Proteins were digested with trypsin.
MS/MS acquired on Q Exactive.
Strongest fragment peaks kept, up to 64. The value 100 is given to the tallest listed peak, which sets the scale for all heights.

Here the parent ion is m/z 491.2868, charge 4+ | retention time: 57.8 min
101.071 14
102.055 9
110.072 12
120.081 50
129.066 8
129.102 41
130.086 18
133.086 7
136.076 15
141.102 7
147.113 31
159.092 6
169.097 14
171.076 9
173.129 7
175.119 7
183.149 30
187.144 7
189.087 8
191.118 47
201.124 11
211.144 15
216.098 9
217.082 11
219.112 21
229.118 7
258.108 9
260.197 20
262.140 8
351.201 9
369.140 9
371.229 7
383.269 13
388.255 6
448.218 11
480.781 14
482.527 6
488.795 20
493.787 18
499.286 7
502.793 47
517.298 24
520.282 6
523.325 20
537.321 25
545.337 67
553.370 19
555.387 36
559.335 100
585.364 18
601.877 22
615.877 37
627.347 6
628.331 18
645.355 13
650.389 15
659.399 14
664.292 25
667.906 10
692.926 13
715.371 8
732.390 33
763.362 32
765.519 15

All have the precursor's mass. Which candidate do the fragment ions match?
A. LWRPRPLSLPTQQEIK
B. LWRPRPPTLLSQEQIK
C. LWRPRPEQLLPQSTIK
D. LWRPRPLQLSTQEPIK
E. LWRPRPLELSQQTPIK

Option B: LWRPRPPTLLSQEQIK. b and y ion matches: 6 for A, 10 for B, 3 for C, 3 for D and 3 for E.

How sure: confident
Fragment ions:
147.113  y_1
260.197  y_2
388.255  y_3
517.298  y_4
645.355  y_5
732.390  y_6
502.793  b_8++
559.335  b_9++
615.877  b_10++
659.399  b_11++
129.102  y_1-H2O
130.086  y_1-NH3
371.229  y_3-NH3
499.286  y_4-H2O
628.331  y_5-NH3
493.787  b_8-H2O++
650.389  b_11-H2O++
101.071  immonium Q
102.055  immonium E
159.092  immonium W